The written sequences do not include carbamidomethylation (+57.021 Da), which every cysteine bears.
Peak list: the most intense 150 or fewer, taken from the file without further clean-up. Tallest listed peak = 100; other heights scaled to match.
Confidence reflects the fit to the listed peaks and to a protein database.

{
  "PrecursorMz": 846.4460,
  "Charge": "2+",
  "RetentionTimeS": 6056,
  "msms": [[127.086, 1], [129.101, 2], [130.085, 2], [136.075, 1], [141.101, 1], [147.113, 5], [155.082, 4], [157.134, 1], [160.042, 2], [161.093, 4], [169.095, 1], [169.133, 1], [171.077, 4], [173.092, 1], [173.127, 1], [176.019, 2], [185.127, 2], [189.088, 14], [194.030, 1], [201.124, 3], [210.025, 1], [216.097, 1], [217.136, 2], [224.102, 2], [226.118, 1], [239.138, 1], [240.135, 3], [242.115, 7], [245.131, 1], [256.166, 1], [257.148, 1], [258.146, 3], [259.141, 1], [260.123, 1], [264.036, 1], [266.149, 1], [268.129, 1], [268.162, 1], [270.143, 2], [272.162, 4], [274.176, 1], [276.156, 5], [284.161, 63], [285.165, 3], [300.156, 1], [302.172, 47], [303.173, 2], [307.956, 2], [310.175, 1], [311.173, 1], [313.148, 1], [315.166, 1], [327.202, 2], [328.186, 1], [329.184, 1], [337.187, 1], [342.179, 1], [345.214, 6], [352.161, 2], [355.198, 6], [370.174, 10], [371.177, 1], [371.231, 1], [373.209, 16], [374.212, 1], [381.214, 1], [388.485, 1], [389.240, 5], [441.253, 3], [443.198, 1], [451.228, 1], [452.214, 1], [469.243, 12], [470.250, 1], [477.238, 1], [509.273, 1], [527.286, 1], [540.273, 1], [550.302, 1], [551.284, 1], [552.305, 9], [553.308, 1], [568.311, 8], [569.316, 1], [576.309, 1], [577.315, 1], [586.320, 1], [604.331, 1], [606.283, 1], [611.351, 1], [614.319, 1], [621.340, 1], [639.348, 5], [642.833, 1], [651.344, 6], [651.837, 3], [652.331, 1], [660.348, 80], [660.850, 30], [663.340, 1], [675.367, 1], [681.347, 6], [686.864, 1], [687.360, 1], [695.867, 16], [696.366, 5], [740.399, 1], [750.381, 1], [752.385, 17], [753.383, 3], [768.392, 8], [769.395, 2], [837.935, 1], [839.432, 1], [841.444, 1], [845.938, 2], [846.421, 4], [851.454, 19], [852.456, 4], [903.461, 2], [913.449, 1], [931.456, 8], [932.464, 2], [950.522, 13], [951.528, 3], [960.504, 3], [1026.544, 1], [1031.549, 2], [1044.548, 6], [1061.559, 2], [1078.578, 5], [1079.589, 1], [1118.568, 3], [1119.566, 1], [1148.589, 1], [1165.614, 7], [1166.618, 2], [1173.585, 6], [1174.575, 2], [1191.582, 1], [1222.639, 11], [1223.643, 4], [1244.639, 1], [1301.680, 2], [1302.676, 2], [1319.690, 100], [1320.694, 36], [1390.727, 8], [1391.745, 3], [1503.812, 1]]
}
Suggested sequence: TSLAPGSQVVAEYLEK (confidence 0.99)
Chemical formula: C75H122N18O26 | Calculated monoisotopic mass: 1690.8778 Da | Precursor error: -0.2 ppm | Matched intensity: 86% | Bond coverage: 14 of 15 | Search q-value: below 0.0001 | Precursor neutral mass: 1690.877 Da | Stretches of unproven order: T1-S2
Fragment assignments: y1 at 147.113 | y2 at 276.156 | y3 at 389.240 | y4 at 552.305 | y5 at 681.347 | y6 at 752.385 | y7 at 851.454 | y8 at 950.522 | y9 at 1078.578 | y10 at 1165.614 | y11 at 1222.639 | y12 at 1319.690 | y12^2 at 660.348 | y13 at 1390.727 | y13^2 at 695.867 | y14 at 1503.812 | b2 at 189.088 | b3 at 302.172 | b4 at 373.209 | b6 at 527.286 | b7 at 614.319 | b9 at 841.444 | y1-18 at 129.101 | y1-17 at 130.085 | y2-18 at 258.146 | y3-18 at 371.231 | y5-18 at 663.340 | y9-17 at 1061.559 | y10-17 at 1148.589 | y12-18 at 1301.680 | y12-18^2 at 651.344 | y12-17^2 at 651.837 | y13-18^2 at 686.864 | y13-17^2 at 687.360 | b2-18 at 171.077 | b3-18 at 284.161 | b4-18 at 355.198 | b6-18 at 509.273 | a2 at 161.093 | a3 at 274.176 | a4 at 345.214 | a7 at 586.320 | precursor-17^2 at 837.935 | internal PG-28 at 127.086 | internal PG at 155.082 | internal LA-28 at 157.134 | internal SL-28 at 173.127 | internal LA at 185.127 | internal SL at 201.124 | internal SQ at 216.097 | internal PGS-18 at 224.102 | internal APG at 226.118 | internal PGS at 242.115 | internal SLA at 272.162 | internal VAE at 300.156 | internal SQV at 315.166 | internal QVV at 327.202 | internal PGSQ at 370.174 | internal PGSQV at 469.243 | internal AEYL at 477.238 | internal PGSQVV at 568.311 | imm(Y) at 136.075 | b3-18 M+1 at 285.165 | b3 M+1 at 303.173 | internal PGSQ M+1 at 371.177 | b4 M+1 at 374.212 | internal PGSQV M+1 at 470.250 | y4 M+1 at 553.308 | internal PGSQVV M+1 at 569.316 | y12^2 M+1 at 660.850 | y13^2 M+1 at 696.366 | y6 M+1 at 753.383 | y7 M+1 at 852.456 | y8 M+1 at 951.528 | y9 M+1 at 1079.589 | y10 M+1 at 1166.618 | y11 M+1 at 1223.643 | y12-18 M+1 at 1302.676 | y12 M+1 at 1320.694

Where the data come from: Digestion of the proteins employed trypsin. The experiment used Q Exactive as its mass spectrometer.